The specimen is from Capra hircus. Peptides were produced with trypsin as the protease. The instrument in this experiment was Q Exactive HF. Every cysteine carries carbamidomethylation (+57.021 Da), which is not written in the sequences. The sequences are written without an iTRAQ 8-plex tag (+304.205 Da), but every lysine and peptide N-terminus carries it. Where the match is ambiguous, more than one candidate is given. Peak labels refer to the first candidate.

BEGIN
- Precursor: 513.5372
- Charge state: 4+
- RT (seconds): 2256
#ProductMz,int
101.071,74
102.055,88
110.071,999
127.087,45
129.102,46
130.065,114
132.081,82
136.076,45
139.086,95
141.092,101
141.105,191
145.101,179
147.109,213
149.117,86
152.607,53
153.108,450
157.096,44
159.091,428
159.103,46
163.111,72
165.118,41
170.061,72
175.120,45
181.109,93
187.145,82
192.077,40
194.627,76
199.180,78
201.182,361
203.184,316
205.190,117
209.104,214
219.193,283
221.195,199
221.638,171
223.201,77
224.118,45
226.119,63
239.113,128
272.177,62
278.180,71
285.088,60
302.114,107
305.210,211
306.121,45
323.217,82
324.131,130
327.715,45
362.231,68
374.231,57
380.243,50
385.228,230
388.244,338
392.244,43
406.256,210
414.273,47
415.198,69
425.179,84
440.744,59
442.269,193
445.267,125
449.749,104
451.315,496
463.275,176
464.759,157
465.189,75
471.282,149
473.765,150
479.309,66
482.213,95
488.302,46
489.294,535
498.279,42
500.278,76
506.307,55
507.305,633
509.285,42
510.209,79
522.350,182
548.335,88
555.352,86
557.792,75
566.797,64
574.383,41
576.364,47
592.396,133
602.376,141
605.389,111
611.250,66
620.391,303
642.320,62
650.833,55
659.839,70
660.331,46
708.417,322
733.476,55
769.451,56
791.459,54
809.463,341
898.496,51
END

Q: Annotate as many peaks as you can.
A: 102.06 (imm. E) | 110.07 (imm. H) | 159.09 (imm. W) | 181.11 (internal-AH-28) | 209.10 (internal-AH) | 239.11 (internal-HT) | 302.11 (internal-WD) | 305.21 (tag ion) | 324.13 (internal-DAH) | 406.26 (b1) | 415.20 (internal-IWD) | 425.18 (internal-DAHT) | 451.32 (y1) | 464.76 (y6-18^2) | 473.77 (y6^2) | 479.31 (a2) | 489.29 (b2-18) | 500.28 (y7-18^2) | 507.31 (b2) | 509.29 (y7^2) | 510.21 (internal-WDAH) | 522.35 (y2) | 557.79 (y8-18^2) | 566.80 (y8^2) | 592.40 (a3) | 602.38 (b3-18) | 620.39 (b3) | 650.83 (y9-18^2) | 659.84 (y9^2) | 708.42 (y4) | 733.48 (b4) | 791.46 (y5-18) | 809.46 (y5)

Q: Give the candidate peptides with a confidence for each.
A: TTIIWDAHTGEAK
Confidence: 0.99

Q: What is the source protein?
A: F-box-like/WD repeat-containing protein TBL1XR1 (A0A8C2QQH0), residues 336 to 348 (not unique: other genes encoding it, 5).

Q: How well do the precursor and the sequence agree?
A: The expected m/z is 513.5400, making the error -5.4 ppm.

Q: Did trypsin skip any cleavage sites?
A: Count: 0.